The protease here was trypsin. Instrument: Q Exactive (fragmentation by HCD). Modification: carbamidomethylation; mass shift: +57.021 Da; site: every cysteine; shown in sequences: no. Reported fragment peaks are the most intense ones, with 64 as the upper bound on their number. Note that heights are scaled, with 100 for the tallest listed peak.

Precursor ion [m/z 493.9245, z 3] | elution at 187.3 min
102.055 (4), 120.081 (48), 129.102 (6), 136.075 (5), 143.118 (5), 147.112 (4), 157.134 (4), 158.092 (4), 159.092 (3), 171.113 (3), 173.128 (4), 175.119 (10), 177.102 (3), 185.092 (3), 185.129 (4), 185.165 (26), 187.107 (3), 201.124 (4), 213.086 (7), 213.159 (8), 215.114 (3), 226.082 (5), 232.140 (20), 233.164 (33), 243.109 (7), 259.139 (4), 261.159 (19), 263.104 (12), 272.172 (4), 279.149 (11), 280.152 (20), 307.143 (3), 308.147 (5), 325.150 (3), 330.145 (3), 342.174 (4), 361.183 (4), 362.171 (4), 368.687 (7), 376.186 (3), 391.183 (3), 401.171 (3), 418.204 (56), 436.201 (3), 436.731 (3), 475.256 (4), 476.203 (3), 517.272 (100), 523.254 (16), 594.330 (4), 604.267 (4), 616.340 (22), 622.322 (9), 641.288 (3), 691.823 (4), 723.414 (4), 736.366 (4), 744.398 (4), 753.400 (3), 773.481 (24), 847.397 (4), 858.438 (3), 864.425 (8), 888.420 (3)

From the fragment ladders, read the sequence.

The precursor appears at m/z 493.9245 with charge 3+; its neutral mass is 1478.752 Da.

In the y series, reading runs from the C-terminus and begins at water plus a proton (19.018):
y1 175.119: +156.101 = R
y2 232.140: +57.021 = G
y3 361.183: +129.043 = E
y4 418.204: +57.021 = G
y5 517.272: +99.068 = V
y6 616.340: +99.068 = V
y7 744.398: +128.058 = Q
y8 858.438: +114.040 = N
Between the last y ion and the whole peptide (MH+): 621.32 = a stretch that the mass alone does not identify

b ions read from the N-terminal end; the starting point is a proton (1.007):
b2 261.159: +260.152 = maybe F + L/I; order not shown
b4 523.254: +262.095 = maybe D + F, or M + M; order not shown
b5 622.322: +99.068 = V
b6 736.366: +114.044 = N
b7 864.425: +128.059 = Q

Combined: [gap 260.152][gap 262.095]VNQVVGEGR. These steps give only the mass of each gap.

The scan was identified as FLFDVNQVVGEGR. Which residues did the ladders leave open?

FL accounts for the 260.152 gap (calc. 260.152).
FD accounts for the 262.095 gap (calc. 262.095).
Total: 1478.752 Da calculated, 1478.752 Da from the precursor.

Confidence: 0.99
Fragment ions: 102.055 = Imm-E, 120.081 = Imm-F, 158.092 = y1-NH3, 175.119 = y1, 215.114 = y2-NH3, 232.140 = y2, 233.164 = a2, 243.109 = int. NQ, 259.139 = y5++, 261.159 = b2, 263.104 = int. FD, 342.174 = int. VNQ, 361.183 = y3, 362.171 = int. FDV, 376.186 = int. LFD, 418.204 = y4, 475.256 = int. LFDV, 517.272 = y5, 523.254 = b4, 594.330 = a5, 616.340 = y6, 622.322 = b5, 736.366 = b6, 744.398 = y7, 847.397 = b7-NH3, 858.438 = y8, 864.425 = b7